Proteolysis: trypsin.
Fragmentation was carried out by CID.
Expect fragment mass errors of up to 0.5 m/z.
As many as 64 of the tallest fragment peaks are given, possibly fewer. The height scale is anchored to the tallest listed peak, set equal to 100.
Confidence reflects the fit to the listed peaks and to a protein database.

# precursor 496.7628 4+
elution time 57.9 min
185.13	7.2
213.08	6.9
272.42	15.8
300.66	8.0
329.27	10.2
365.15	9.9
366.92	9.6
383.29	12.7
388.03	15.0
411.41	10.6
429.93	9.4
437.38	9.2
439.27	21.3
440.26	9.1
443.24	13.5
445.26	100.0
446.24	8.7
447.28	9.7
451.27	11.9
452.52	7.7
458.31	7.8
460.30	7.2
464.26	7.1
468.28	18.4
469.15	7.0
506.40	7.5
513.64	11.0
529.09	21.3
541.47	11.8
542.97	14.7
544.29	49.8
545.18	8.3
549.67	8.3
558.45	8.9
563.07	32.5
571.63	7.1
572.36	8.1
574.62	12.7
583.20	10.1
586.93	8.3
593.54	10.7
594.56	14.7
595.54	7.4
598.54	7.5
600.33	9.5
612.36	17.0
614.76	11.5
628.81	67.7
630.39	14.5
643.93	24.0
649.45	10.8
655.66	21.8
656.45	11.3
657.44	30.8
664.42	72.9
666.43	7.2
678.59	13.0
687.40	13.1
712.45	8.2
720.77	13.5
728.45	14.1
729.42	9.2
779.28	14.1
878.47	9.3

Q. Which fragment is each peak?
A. [(445.26, "y4"), (544.29, "y5 +V"), (657.44, "y6 +I"), (329.27, "y6²⁺"), (728.45, "y7 +A"), (213.08, "b2 +VL"), (458.31, "b4 +NM"), (600.33, "b6 +AA"), (664.42, "b13²⁺"), (720.77, "b14²⁺ +I"), (506.40, "b10-H2O²⁺"), (185.13, "a2"), (572.36, "b11²⁺ or a6"), (628.81, "b12²⁺ or y12²⁺"), (446.24, "y4 isotope"), (545.18, "y5 isotope")]

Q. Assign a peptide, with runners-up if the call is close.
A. VLNMAAENDANIAIVGNVR
Match confidence: secure

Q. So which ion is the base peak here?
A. m/z 445.26 is assigned as y4, that is, the last 4 residues (GNVR), charge 1+.

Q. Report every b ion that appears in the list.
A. b2, b4, b6, b13 and b14.